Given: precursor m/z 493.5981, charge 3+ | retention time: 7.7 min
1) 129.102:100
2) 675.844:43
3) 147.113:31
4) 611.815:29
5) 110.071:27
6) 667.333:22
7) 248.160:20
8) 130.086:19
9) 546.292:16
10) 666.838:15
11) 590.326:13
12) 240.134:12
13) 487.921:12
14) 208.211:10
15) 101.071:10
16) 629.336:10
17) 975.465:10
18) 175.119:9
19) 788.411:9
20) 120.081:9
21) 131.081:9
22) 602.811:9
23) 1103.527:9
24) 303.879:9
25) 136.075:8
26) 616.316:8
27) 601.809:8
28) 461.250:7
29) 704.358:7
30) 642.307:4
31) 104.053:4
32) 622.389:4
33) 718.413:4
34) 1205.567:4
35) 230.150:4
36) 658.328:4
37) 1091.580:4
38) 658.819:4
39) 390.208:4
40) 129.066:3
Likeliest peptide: KQMFRPGKEETK
Match confidence: firm
PTMs: none; Error: +0.9 ppm; Protein: Synaptopodin 2-like protein (SYNPO2L, Q9H987); Protein positions: 634-645; Organism: Homo sapiens; Order not fixed by the main ion series: F4-E10
Assigned peaks:
- 147.11: y1
- 248.16: y2
- 1091.58: y9
- 546.29: y9++
- 611.82: y10++
- 675.84: y11++
- 616.32: b10++
- 666.84: b11++
- 129.10: y1-H2O
- 130.09: y1-NH3
- 230.15: y2-H2O
- 602.81: y10-H2O++
- 667.33: y11-NH3++
- 240.13: b2-NH3
- 120.08: b2-H2O++
- 658.33: b11-NH3++
- 487.92: precursor-NH3+++
- 642.31: int(PGKEET)
- 101.07: immonium Q
- 104.05: immonium M

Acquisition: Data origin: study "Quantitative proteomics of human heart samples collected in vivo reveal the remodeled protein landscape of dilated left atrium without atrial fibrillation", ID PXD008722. Sample: Homo sapiens. Sample details: material: right atrium biopsy; clinical group: mitral valve regurgitation; fraction: 1. Protein cleavage by trypsin. Note that the data were acquired on Q Exactive with HCD fragmentation.